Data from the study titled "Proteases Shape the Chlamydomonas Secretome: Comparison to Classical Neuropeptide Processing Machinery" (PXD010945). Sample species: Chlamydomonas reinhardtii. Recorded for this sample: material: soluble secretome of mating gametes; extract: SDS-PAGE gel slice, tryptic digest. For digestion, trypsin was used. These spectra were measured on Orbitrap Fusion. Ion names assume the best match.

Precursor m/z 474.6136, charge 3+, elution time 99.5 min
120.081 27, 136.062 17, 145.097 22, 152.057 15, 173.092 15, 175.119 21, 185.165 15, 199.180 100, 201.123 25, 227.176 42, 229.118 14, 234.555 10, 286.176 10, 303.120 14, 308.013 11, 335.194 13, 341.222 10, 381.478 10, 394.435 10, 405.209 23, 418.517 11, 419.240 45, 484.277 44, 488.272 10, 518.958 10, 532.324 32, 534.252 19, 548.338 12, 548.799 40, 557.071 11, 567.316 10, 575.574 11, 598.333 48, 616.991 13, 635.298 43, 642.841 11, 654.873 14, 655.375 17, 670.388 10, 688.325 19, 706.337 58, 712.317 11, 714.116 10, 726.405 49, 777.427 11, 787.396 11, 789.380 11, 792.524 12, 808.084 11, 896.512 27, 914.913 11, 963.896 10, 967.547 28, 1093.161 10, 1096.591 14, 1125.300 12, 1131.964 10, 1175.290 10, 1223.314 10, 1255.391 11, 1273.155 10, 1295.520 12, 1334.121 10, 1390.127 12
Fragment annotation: 120.081 = Imm-F, 175.119 = y1, 199.180 = a2, 201.123 = internal-VE-CO, 227.176 = b2, 229.118 = internal-VE, 335.194 = y5²⁺, 419.240 = y3, 484.277 = y9²⁺, 532.324 = y4, 548.799 = y10²⁺, 598.333 = y11²⁺, 654.873 = y12²⁺, 655.375 = y12²⁺+i, 726.405 = y6, 896.512 = y8, 967.547 = y9, 1096.591 = y10
Possible peptides:
1. LLVEAGLGHLPFR, probability 0.99
Modified residues: none; Elemental formula: C67H108N18O16; Matched intensity: 49%; Cleavages seen: 10 of 12; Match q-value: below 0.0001; Protein match: Uridine kinase (CHLRE_16g681850v5, A0A2K3CV13); Residues: 287-299; Precursor neutral mass: 1420.819 Da; Residues the ladder does not order: G6-L7, P11-F12
Apparently also in the isolation window: TALIAFVATETER [z=3] - 173.092 = b2, 286.176 = b3, 405.209 = y3, 534.252 = y4, 635.298 = y5, 706.337 = y6